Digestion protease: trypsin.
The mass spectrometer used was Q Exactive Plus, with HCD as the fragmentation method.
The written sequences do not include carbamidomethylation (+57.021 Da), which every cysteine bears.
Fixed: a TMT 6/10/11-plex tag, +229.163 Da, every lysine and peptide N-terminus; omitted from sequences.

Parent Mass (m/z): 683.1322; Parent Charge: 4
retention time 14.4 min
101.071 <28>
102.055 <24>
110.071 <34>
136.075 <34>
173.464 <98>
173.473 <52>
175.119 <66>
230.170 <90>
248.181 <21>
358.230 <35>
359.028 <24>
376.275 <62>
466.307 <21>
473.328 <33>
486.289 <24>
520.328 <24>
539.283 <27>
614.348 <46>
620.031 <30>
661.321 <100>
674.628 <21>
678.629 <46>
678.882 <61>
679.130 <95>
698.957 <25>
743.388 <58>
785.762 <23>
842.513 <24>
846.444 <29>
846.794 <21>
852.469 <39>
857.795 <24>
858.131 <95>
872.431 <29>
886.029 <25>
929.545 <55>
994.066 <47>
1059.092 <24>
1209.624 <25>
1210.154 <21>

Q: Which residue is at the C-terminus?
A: Arginine (R).

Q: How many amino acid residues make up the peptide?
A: A total of 18 residues.

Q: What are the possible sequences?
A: QQQEESSSAEKPAEKPIR
Confidence in the match: 0.99
Close rivals: none in contention

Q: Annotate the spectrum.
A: y1+ 175.119, y7++ 520.328, y8++ 698.957, y8+++ 466.307, y11++ 842.513, y12++ 886.029, y13++ 929.545, y13+++ 620.031, y14++ 994.066, b1+ 358.230, b2+ 486.289, b3+ 614.348, b4+ 743.388, b5+ 872.431, b17+++ 852.469, parent-H2O++++ 678.629, parent-NH3++++ 678.882, imm. Q 101.071, imm. E 102.055, intact tag 230.170, parent-NH3++++ iso1 679.130

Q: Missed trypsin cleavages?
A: It has none.

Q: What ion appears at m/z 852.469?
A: The identity of the m/z 852.469 peak is b17+++: the first 17 residues (QQQEESSSAEKPAEKPI), charge 3+.

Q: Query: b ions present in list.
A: b1, b2, b3, b4, b5 and b17.